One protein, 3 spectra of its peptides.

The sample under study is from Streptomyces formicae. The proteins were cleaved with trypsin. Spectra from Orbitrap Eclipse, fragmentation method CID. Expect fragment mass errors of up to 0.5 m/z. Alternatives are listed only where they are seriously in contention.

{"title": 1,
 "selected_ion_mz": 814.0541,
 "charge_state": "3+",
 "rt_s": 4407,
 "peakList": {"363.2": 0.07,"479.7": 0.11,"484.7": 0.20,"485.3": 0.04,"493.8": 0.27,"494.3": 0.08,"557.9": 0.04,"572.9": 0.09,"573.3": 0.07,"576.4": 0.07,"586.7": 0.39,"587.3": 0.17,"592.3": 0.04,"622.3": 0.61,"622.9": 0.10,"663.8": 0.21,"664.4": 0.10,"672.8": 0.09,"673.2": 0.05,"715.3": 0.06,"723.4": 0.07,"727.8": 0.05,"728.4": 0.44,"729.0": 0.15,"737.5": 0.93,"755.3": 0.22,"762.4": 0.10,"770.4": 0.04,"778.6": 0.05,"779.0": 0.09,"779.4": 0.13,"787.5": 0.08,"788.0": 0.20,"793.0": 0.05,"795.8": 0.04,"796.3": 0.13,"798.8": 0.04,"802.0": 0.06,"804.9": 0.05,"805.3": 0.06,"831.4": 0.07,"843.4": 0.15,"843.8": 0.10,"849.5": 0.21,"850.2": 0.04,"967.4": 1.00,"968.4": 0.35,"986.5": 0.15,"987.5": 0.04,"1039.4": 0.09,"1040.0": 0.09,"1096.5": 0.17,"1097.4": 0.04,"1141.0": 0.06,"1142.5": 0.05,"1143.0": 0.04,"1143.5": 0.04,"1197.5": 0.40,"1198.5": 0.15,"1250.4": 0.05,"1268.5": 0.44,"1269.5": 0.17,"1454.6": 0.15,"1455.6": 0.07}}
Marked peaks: 363.2 [y3], 493.8 [b6++], 576.4 [b3], 586.7 [b7++], 592.3 [y6], 622.3 [b8++ or y16+++], 663.8 [b9-H2O++], 672.8 [b9++], 727.8 [y13++], 737.5 [b10++], 755.3 [y7], 762.4 [b4], 787.5 [y14-H2O++], 796.3 [y14++], 843.4 [b12++], 849.5 [b5], 967.4 [y9], 968.4 [y9 isotope], 986.5 [b6], 987.5 [b6 isotope], 1040.0 [b16++], 1096.5 [y10], 1097.4 [y10 isotope], 1197.5 [y11], 1198.5 [y11 isotope], 1268.5 [y12], 1269.5 [y12 isotope], 1454.6 [y13], 1455.6 [y13 isotope]
ID: (+304.21)-SAIWSHWATEPDYGGDTSR
Probability correct: 99%
Other contenders: n/a

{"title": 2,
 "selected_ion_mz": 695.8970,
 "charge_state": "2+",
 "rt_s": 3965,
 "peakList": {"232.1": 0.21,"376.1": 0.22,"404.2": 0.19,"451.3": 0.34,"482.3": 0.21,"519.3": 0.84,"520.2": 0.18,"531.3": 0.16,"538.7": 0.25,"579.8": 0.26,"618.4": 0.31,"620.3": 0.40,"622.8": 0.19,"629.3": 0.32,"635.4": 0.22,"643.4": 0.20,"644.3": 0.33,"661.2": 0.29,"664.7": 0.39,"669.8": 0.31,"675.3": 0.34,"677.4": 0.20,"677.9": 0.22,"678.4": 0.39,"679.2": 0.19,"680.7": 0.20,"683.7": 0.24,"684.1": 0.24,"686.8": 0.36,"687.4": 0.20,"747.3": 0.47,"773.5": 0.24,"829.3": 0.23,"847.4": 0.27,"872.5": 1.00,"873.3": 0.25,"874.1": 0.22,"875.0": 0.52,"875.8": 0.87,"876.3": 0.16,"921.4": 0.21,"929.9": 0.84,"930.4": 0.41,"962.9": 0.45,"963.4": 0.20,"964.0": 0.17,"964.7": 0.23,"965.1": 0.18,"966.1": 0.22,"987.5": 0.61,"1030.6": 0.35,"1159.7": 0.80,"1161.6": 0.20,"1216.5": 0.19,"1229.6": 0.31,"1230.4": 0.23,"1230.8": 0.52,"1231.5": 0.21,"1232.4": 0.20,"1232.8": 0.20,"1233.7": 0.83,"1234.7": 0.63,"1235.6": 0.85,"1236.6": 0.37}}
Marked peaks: 232.1 [y2], 376.1 [a1], 404.2 [b1], 519.3 [b2], 520.2 [b2 isotope], 531.3 [y5], 618.4 [b3], 644.3 [y6], 686.8 [parent-H2O++], 747.3 [b4], 773.5 [y7], 872.5 [y8], 873.3 [y8 isotope], 987.5 [y9], 1030.6 [b7], 1159.7 [b8], 1216.5 [b9]
ID: (+304.21)-VDVEIAVEGR
Probability correct: 99%
Other contenders: n/a

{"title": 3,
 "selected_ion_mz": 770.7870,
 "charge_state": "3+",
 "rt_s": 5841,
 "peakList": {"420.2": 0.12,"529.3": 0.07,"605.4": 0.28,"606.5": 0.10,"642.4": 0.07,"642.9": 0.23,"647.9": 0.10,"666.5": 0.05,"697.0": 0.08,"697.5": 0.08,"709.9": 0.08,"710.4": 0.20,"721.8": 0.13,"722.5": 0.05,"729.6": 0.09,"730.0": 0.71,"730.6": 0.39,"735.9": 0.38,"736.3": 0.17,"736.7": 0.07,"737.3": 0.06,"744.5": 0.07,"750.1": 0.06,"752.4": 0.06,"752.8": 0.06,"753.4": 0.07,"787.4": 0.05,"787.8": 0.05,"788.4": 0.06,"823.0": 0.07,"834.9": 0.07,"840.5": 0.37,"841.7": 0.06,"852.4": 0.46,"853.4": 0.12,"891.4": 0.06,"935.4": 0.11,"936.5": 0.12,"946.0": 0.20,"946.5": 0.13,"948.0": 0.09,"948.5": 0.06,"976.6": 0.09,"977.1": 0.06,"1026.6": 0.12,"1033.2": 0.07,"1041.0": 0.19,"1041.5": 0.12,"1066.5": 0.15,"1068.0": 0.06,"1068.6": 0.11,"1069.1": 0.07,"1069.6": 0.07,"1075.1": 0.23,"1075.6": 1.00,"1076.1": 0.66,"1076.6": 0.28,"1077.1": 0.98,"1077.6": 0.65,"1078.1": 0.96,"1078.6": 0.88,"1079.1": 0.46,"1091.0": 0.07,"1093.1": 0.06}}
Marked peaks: 420.2 [b1], 529.3 [y5], 642.4 [y6], 642.9 [b6++], 666.5 [b3], 730.0 [y10++], 735.9 [b7++], 787.4 [y11++], 823.0 [y12++], 834.9 [b9++], 840.5 [y8], 852.4 [b5], 853.4 [b5 isotope], 891.4 [b10++], 946.0 [y14++], 948.0 [b11++], 976.6 [b12++], 1026.6 [y9], 1033.2 [b13++], 1068.6 [b14++]
ID: (+304.21)-DVFADK(+304.21)WPTLLGIAR
Probability correct: 99%
Other contenders: n/a

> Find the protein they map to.
WW domain-containing protein (KY5_1983c, A0A291Q5I4).

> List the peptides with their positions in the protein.
VDVEIAVEGR (118-127), SAIWSHWATEPDYGGDTSR (496-514), DVFADKWPTLLGIAR (530-544).

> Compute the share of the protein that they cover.
44 out of 1034 residues (4%).